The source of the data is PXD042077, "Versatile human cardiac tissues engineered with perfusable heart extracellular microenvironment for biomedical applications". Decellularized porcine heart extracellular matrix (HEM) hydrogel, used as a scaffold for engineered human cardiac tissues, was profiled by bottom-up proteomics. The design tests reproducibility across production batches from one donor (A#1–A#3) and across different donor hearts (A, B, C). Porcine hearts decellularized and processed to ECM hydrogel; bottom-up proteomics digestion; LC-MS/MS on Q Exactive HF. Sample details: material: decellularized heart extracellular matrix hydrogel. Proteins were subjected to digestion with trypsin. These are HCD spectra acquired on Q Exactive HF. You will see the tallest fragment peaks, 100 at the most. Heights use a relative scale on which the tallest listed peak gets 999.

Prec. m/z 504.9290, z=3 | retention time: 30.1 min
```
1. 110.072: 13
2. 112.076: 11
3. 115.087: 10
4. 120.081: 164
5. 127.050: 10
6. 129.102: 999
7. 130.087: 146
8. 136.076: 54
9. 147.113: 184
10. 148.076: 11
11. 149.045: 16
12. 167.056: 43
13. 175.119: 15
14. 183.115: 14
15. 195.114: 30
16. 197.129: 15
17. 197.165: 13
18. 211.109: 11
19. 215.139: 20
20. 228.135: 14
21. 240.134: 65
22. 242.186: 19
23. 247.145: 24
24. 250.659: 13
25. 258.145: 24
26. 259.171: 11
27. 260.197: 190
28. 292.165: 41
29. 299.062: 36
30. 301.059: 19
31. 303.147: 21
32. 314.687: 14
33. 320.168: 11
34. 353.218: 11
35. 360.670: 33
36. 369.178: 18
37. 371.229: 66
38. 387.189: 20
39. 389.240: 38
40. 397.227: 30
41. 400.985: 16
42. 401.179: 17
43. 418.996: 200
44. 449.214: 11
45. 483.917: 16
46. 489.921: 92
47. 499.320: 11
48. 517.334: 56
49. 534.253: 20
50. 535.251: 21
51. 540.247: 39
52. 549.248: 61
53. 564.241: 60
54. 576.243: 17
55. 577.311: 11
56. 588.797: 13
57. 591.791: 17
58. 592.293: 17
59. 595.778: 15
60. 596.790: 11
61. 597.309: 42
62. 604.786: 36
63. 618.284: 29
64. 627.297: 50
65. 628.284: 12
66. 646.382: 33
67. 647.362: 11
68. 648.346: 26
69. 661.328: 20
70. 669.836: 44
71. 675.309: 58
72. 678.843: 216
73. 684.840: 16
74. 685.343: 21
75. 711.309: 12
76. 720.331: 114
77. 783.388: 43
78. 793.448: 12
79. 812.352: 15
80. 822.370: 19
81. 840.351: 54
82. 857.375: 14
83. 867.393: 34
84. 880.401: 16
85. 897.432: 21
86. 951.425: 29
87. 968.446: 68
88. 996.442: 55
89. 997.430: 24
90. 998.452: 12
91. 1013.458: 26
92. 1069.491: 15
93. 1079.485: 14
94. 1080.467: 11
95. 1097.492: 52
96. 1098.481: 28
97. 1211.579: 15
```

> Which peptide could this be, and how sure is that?
[Carbamidomethyl]-VYREDFEKEIK
Probability correct: 0.85
Close rivals: none

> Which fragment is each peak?
y1	147.113
y2	260.197
y3	389.240
y4	517.334
y4 2+	259.171
y5	646.382
y6	793.448
y6 2+	397.227
y9 2+	597.309
y10 2+	678.843
b5	720.331
b5 2+	360.670
b6	867.393
b7	996.442
b9 2+	627.297
y1-NH3	130.087
y2-H2O	242.186
y3-H2O	371.229
y4-H2O	499.320
y4-NH3 2+	250.659
y5-H2O 2+	314.687
y9-NH3 2+	588.797
y10-H2O 2+	669.836
b9-H2O 2+	618.284
a1	129.102
a2	292.165
a7	968.446
EK-H2O internal	240.134
EK internal	258.145
EKE-H2O internal	369.178
EKE internal	387.189
RED internal	401.179
YRE internal	449.214
FEKE internal	534.253
YRED internal	564.241
immonium F	120.081
immonium Y	136.076

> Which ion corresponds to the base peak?
For m/z 129.102, the assignment is a1: the first residue (V), charge 1+, minus CO.

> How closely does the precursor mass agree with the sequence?
The mass error is +2.1 ppm, as the calculated m/z is 504.9279.

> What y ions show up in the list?
y1, y2, y3, y4, y5, y6, y9 and y10.